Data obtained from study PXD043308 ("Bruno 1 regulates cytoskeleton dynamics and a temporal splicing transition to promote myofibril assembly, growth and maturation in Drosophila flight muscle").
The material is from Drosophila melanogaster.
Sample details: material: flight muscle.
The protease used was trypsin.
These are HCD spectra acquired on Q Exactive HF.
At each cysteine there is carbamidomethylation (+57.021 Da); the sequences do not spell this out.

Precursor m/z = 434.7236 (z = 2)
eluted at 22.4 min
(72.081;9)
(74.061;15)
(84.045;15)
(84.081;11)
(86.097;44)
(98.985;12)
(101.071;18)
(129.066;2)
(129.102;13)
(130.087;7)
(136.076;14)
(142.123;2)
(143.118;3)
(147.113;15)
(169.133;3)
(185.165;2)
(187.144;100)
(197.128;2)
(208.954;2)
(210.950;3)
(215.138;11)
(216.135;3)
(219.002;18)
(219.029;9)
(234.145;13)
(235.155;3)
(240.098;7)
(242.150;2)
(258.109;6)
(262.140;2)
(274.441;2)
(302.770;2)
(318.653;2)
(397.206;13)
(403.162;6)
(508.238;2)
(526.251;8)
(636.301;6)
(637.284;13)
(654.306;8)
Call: TLQEYSK
ID confidence: 99%
PTMs: none | Calculated mass: 867.4338 Da | Precursor error: -1.3 ppm | Intensity explained: 81% | Bond coverage: 5 of 6 | Protein match: IP16893p (CG34242-RA, A1A6X2) | Order taken from the database: T1-L2
Marked peaks:
a1 74.061
Imm-E-H2O 84.045
Imm-K-NH3 84.081
Imm-L/I 86.097
Imm-Q 101.071
y1-H2O 129.102
y1-NH3 130.087
Imm-Y 136.076
y1 147.113
a2 187.144
b2-H2O 197.128
b2 215.138
y2-H2O 216.135
y2 234.145
int QE-H2O 240.098
int LQ 242.150
int QE 258.109
y5-H2O^2 318.653
y3 397.206
y4-H2O 508.238
y4 526.251
y5-H2O 636.301
y5-NH3 637.284
y5 654.306